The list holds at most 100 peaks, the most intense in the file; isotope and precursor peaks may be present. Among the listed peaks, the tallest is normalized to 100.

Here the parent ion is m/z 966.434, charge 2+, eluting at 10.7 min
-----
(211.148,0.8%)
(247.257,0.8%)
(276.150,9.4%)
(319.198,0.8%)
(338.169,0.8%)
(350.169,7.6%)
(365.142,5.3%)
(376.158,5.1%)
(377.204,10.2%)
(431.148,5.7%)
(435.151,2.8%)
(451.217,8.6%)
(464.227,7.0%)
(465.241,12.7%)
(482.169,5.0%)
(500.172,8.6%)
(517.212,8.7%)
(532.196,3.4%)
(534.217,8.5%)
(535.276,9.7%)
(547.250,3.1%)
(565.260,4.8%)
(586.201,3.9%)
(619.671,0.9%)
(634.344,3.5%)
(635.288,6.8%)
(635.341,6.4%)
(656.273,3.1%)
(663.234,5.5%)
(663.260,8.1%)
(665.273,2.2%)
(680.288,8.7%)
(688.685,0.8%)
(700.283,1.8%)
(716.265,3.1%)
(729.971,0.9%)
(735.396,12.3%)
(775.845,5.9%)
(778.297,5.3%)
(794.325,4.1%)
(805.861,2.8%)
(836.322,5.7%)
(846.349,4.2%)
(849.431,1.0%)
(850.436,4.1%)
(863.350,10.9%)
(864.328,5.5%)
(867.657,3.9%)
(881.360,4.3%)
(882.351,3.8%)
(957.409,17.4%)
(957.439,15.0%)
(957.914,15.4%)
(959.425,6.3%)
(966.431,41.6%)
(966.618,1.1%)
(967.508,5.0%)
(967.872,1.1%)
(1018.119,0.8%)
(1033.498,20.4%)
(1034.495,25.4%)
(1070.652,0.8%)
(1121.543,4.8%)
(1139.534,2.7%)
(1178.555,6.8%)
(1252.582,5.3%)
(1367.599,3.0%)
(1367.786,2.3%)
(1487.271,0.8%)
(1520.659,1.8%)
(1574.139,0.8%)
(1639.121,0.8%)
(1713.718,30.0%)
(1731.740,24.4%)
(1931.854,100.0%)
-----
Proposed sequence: TVYSNDGGSW[Oxidation]NTVASTEK, good
Modified residues: oxidation on W10; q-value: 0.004; From protein: Outer membrane autotransporter barrel domain protein (Amuc_0687, B2UPY9); Protein positions: 316-333; Species: Akkermansia muciniphila; Observed mass: 1930.853 Da; Residues the ladder does not order: T1-V2, Y3-S4, E17-K18
Ion assignments: 276.150 -> y2; 350.169 -> VYS internal; 365.142 -> YSN internal; 377.204 -> y3; 451.217 -> b4; 464.227 -> y4; 535.276 -> y5; 547.250 -> b5-H2O; 565.260 -> b5; 634.344 -> y6; 663.260 -> b6-NH3; 680.288 -> b6; 735.396 -> y7; 775.845 -> y15-H2O^2; 794.325 -> b8; 849.431 -> y8; 863.350 -> b9-H2O; 864.328 -> b9-NH3; 881.360 -> b9; 957.439 -> precursor-H2O^2; 966.431 -> precursor^2; 1033.498 -> y9-H2O; 1034.495 -> y9-NH3; 1178.555 -> y11-NH3; 1252.582 -> y12; 1367.599 -> y13; 1713.718 -> y16-H2O; 1731.740 -> y16; 1931.854 -> precursor

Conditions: The sample was sourced from Akkermansia muciniphila ATCC BAA-835. The study asks how glycans shape growth and protein expression of Akkermansia muciniphila, Bifidobacterium breve and Bifidobacterium longum in monoculture and pairwise co-culture. Cultures were grown anaerobically for 24 h in BHI base medium alone or with glucose + N-acetylglucosamine, mucin or arabinoxylan, with three biological replicates each, and analysed by label-free proteomics. The sample: strain: ATCC BAA-835; treatment: monoculture; medium: BHI base medium; material: cell pellet; time: 24 h. Digestion enzyme: trypsin. Spectra from timsTOF Pro.